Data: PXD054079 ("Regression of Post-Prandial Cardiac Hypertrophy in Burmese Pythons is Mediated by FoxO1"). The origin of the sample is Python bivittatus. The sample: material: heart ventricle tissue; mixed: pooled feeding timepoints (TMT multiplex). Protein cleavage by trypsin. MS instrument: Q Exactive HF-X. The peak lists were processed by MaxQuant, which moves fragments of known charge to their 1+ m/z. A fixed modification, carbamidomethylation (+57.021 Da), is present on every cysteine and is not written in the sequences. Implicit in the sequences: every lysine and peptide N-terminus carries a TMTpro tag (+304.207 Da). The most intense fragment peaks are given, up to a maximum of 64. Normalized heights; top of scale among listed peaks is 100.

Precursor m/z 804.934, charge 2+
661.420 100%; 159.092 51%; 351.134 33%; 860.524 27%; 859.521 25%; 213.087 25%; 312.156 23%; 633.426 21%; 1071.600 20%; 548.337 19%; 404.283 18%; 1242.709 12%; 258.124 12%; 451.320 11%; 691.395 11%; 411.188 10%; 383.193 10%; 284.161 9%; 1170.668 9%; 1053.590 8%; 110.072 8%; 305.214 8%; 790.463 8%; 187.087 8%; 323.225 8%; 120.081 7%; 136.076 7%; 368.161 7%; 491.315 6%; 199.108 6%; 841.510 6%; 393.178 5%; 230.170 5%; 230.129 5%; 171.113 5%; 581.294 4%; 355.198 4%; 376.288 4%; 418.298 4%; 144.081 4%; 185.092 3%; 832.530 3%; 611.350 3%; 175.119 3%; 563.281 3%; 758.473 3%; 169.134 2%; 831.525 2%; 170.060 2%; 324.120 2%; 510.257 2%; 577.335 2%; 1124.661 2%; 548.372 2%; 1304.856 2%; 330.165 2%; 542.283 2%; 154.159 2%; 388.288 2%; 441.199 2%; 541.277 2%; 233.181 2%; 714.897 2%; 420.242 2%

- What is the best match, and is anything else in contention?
    VSGLPTPDVAWY (confidence 0.99)

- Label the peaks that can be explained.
  imm Y 136.08; imm W 159.09; int. GL 171.11; int. PD-CO 185.09; int. PT 199.11; int. PD 213.09; int. AW-CO 230.13; int. AW 258.12; intact tag 305.21; int. PDV 312.16; int. SGLP 355.20; y2+ 368.16; a1+ 376.29; int. PDVA 383.19; b1+ 404.28; int. PTPD 411.19; b2+ 491.32; int. PTPDV 510.26; b3+ 548.34; int. PTPDVA 581.29; a4+ 633.43; b4+ 661.42; b5+ 758.47; a6+ 831.53; b6-H2O+ 841.51; b6+ 859.52; b6+ isotope 860.52; b8-H2O+ 1053.59; b8+ 1071.60; b9+ 1170.67

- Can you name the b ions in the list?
  b1, b2, b3, b4, b5, b6, b8 and b9.